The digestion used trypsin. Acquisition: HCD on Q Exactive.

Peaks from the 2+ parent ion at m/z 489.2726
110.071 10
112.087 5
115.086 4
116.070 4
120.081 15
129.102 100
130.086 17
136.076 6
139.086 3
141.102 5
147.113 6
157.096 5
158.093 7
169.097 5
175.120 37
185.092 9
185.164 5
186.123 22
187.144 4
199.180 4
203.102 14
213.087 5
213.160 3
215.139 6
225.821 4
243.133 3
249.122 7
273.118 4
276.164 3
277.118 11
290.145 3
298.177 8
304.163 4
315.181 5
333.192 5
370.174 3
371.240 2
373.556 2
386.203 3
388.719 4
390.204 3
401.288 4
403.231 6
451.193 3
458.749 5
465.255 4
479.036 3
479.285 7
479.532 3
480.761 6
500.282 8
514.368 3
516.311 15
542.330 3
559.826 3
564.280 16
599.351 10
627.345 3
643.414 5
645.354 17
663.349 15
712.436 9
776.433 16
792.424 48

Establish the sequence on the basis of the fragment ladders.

The precursor's neutral mass is 976.531 Da, given m/z 489.2726 and charge 2+.

y ions, from the C-terminus, starting at water plus a proton (19.018):
y1 175.120: +156.102 = R
y2 290.145: +115.025 = D
y3 403.231: +113.086 = L/I
y4 516.311: +113.080 = L/I
y5 645.354: +129.043 = E
y6 792.424: +147.070 = F
From the final y ion to the whole peptide (MH+): 185.11 = possibly G + K (order not shown)

The b-ion series, read from the N-terminus, with a start of 1.007 (one proton):
b2 186.123: +185.116 = possibly G + K (order not shown)
b3 333.192: +147.069 = F

Sequence with mass gaps: <gap 185.116>FELLDR. Read L as L or I.

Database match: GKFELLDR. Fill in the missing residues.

Gap 185.116 -> GK (185.116)
The peptide's calculated mass is 976.534 Da.

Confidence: 0.99
Peak labels: y6 = 792.424, y1 = 175.120, b2 = 186.123, y5 = 645.354, imm F = 120.081, y4 = 516.311, y1-NH3 = 158.093, p-NH3(2+) = 480.761, y3 = 403.231, b2-NH3 = 169.097, imm R-NH3 = 112.087, b3-H2O = 315.181, b3 = 333.192, y2-NH3 = 273.118, y3-NH3 = 386.203, y5-H2O = 627.345, internal FEL = 390.204, y2 = 290.145